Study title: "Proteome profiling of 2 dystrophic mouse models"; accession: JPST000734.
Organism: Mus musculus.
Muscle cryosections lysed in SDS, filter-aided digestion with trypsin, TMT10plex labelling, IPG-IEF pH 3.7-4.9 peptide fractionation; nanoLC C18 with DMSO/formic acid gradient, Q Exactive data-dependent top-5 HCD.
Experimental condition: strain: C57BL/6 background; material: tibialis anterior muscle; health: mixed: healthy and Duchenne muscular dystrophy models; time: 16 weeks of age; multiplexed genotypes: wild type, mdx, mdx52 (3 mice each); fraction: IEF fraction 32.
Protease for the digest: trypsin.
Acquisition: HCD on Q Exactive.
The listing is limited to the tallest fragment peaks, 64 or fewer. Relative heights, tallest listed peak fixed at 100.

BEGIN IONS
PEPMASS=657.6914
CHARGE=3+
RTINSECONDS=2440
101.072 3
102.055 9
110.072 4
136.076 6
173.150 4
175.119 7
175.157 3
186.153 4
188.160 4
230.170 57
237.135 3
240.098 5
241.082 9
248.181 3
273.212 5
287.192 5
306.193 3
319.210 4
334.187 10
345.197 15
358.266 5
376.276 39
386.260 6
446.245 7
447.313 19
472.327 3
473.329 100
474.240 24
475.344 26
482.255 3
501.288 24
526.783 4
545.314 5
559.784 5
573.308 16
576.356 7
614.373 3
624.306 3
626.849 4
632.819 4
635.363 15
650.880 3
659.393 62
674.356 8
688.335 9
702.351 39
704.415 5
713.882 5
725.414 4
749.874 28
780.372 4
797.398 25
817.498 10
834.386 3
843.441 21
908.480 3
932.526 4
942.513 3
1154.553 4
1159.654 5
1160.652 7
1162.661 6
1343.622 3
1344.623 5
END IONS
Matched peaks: 473.329 (y2) | 230.170 (intact tag) | 376.276 (y1) | 702.351 (b4) | 749.874 (b11++) | 474.240 (b2) | 573.308 (b3) | 345.197 (b1) | 635.363 (y9++) | 102.055 (imm E) | 674.356 (a4) | 446.245 (a2) | 358.266 (y1-H2O) | 545.314 (a3) | 526.783 (b7++)
Leading candidate: [TMT6plex]-DEVEPPRISMDPK[TMT6plex] (99%)
Mods: a TMT 6/10/11-plex tag on the N-terminus and a TMT 6/10/11-plex tag on K13 | Molecular formula: C80[13C]8H145N19[15N]2O27S | Backbone bonds with an ion: 7 of 12 | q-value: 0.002 | Protein: Titin (Ttn, A2ASS6) | Residues: 24325-24337 | Protein's organism: Mus musculus | Measured neutral mass: 1970.052 Da | Stretches of unproven order: P5-R7, I8-D11